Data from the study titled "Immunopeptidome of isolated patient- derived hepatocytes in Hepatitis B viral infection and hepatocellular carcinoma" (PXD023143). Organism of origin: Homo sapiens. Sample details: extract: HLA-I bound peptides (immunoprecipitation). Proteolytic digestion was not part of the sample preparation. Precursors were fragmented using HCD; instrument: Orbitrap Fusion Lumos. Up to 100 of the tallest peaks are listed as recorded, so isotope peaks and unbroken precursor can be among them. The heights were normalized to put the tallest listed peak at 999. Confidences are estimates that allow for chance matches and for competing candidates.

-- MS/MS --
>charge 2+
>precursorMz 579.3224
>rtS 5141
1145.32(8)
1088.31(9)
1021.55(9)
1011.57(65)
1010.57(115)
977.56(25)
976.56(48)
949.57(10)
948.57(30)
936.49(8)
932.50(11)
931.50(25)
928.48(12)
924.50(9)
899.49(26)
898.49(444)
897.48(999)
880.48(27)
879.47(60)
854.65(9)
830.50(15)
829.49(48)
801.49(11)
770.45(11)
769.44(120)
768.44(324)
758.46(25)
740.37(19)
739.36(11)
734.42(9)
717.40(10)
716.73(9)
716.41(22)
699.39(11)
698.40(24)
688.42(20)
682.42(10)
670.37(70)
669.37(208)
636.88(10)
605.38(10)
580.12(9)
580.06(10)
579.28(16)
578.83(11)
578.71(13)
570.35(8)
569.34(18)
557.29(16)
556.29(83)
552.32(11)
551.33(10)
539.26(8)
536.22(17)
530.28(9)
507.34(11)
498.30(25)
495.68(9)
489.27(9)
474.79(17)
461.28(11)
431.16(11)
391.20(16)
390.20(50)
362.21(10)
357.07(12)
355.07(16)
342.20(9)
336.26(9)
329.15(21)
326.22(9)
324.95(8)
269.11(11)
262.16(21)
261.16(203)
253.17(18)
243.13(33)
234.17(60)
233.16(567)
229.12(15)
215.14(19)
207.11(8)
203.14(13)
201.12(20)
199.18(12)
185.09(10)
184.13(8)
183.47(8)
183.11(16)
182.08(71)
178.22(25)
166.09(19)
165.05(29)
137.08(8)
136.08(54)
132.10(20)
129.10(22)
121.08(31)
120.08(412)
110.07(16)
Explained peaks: 182.08 [y1 +Y], 329.15 [y2 +F], 556.29 [y4 +RA], 669.37 [y5 +I], 768.44 [y6 +V], 897.48 [y7 +E], 1010.57 [y8 +L], 261.16 [b2 +FL], 390.20 [b3 +E], 489.27 [b4 +V], 758.46 [b6 +IR], 829.49 [b7 +A], 976.56 [b8 +F], 539.26 [y4-NH3], 879.47 [y7-H2O], 233.16 [a2], 362.21 [a3], 461.28 [a4], 801.49 [a7], 948.57 [a8], 201.12 [internal EV-CO], 215.14 [internal LE-CO], 229.12 [internal EV], 243.13 [internal LE], 342.20 [internal LEV], 498.30 [internal EVIR], 120.08 [immonium F], 136.08 [immonium Y], 121.08 [immonium F 13C], 137.08 [immonium Y 13C], 234.17 [a2 13C], 262.16 [b2 13C], 391.20 [b3 13C], 557.29 [y4 13C], 670.37 [y5 13C], 769.44 [y6 13C], 770.45 [y6 13C2], 830.50 [b7 13C], 880.48 [y7-H2O 13C], 898.49 [y7 13C], 899.49 [y7 13C2], 949.57 [a8 13C], 977.56 [b8 13C], 1011.57 [y8 13C]
Proposed peptides:
1) FLEVIRAFY, 99%
Theoretical neutral mass: 1156.6281 Da
Precursor mass error: +1.9 ppm
Cleavages seen: 8 of 8
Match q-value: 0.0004
Source protein: Protein DOP1B (DOP1B, Q9Y3R5)
Protein's organism: Homo sapiens
Observed mass: 1156.630 Da
Order not shown by the fragments: none